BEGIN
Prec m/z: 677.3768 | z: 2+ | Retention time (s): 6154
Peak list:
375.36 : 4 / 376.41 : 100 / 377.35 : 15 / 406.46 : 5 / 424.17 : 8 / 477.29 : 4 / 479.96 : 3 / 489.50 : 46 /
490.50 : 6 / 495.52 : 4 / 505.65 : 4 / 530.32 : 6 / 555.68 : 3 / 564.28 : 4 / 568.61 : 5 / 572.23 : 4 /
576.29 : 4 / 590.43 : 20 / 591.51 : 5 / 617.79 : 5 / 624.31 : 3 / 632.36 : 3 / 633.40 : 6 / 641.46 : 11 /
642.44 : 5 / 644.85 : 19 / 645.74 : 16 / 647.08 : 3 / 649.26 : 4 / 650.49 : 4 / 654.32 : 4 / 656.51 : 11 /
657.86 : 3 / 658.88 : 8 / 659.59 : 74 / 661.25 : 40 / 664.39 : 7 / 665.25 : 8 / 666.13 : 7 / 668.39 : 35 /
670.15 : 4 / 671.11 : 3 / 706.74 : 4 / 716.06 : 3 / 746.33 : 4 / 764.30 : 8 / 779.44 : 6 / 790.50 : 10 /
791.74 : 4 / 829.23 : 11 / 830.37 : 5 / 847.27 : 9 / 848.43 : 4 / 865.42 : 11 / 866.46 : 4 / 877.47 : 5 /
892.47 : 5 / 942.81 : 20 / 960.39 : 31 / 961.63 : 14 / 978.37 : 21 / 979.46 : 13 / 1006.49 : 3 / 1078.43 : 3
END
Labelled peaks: y1 +K[TMT6plex] (376.41); y2 +L (489.50); y3 +T (590.43); y5 +LS (790.50); y6 +S (877.47); y7 +E (1006.49); b4 (477.29); b5 +S (564.28); b7 +LS (764.30); b8 +T (865.42); b9 +L (978.37); b7-H2O (746.33); b8-H2O (847.27); b9-H2O (960.39); p-H2O++ (668.39); y1 iso1 (377.35); y2 iso1 (490.50); y3 iso1 (591.51); b8-H2O iso1 (848.43); b8 iso1 (866.46); b9 iso1 (979.46)
Ranking:
#1 AFEESLSTLK[TMT6plex] 98%
Elemental formula: C58[13C]4H101N12[15N]O20; Calculated mass: 1352.7390 Da; Precursor error: +0.0 ppm; Bonds covered: 6 of 9; Observed mass: 1352.739 Da; Order taken from the database: A1-E3, L6-S7

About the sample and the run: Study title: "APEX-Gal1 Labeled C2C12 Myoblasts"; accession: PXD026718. This one is from Mus musculus. The sample: strain: C2C12; material: myoblast cells; treatment: APEX-galectin-1 proximity labeling; extract: streptavidin enrichment of biotinylated proteins. Proteolytic enzyme: trypsin. Mass spectrometer: Orbitrap Fusion. Fragmentation method: CID. The fragment scans are low resolution (about ±0.5 m/z).